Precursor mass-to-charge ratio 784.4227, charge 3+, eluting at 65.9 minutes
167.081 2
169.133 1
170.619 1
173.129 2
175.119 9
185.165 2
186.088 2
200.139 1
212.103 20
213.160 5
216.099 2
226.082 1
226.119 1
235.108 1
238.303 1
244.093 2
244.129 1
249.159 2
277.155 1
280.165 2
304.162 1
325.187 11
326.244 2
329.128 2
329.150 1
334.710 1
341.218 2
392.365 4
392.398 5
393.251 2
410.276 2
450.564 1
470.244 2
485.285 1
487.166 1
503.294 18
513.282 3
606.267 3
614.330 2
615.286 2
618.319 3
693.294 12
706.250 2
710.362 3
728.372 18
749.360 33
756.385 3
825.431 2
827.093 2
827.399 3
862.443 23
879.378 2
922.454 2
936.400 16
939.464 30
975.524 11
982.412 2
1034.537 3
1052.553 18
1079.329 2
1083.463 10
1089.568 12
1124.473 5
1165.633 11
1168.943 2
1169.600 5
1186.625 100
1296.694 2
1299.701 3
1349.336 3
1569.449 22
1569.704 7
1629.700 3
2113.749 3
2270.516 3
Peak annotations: y10 = 1186.625 | y6 = 749.360 | b8 = 939.464 | y7 = 862.443 | internal NP = 212.103 | b9 = 1052.553 | b6 = 728.372 | y4 = 503.294 | y9 = 1089.568 | b10 = 1165.633 | internal PNI = 325.187 | y8 = 975.524 | y1 = 175.119 | y10-NH3 = 1169.600 | b9-H2O = 1034.537 | y5 = 618.319 | b4 = 513.282 | y11 = 1299.701 | b6-H2O = 710.362 | b7 = 825.431 | internal DQ = 244.093 | b5 = 614.330 | internal TN = 216.099 | a2 = 249.159 | internal NIL = 341.218 | b8^2+ = 470.244 | y4-H2O = 485.285 | b2 = 277.155
Best candidate: IYVHTNPNILPNLIMDQVTR
P(correct): 0.99
Other contenders: none in contention
Theoretical neutral mass: 2350.2467 Da; Explained intensity: 69%; Cleavages seen: 15 of 19; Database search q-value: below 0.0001; Source protein: Putative carboxypeptidase regulatory region-containing (A0A3Q0KNW9); Residues: 1208-1227; Observed mass: 2350.246 Da; Order not shown by the fragments: I1-Y2, V3-H4, Q17-T19
Likely also present: LSNTPC[Carbamidomethyl]ALVANEFGWSGNMER, 3+, precursor 785.03. Ions: y2 = 304.162 | y5 = 606.267 | y6 = 693.294 | y7 = 879.378 | y8 = 936.400 | y9 = 1083.463

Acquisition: Sample organism: Schistosoma mansoni. Sample conditions: material: esophageal fragment; time: adult, 45 days after mouse infection. For digestion, trypsin was used.